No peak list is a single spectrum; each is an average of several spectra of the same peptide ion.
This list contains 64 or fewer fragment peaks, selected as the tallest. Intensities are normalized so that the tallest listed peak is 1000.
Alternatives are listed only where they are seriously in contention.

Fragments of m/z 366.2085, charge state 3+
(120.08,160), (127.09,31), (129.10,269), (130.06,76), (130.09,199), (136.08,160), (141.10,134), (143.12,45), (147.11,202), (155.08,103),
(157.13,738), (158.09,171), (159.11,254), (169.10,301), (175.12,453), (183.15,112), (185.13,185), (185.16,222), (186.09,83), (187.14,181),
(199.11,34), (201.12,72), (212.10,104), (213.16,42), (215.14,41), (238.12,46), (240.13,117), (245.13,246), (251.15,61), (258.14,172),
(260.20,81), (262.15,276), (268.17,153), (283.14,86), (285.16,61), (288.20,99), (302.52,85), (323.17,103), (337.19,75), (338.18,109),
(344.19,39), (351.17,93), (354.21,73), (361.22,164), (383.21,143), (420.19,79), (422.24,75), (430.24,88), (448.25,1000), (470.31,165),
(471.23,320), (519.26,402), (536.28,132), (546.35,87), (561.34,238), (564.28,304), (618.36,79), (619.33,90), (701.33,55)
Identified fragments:
141.10 → a2
158.09 → y1-NH3
169.10 → b2
175.12 → y1
240.13 → int GIS-H2O
245.13 → y2-NH3
258.14 → int GIS
262.15 → y2
268.17 → b3
285.16 → int AVN
344.19 → y3-NH3
361.22 → y3
430.24 → y4-H2O
448.25 → y4
519.26 → b6-NH3
536.28 → b6
561.34 → y5
618.36 → y6
Top candidate: PAVNPGISVSR (prob. 99%)
Modified residues: none
Matched intensity: 43%
Backbone bonds with an ion: 8 of 10
Protein match: ATP synthase subunit alpha (atpA, P0ABB0)
Residues the ladder does not order: P1-A2, N4-P5

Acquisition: In terms of species, the sample is from Escherichia coli. Fragmented by HCD.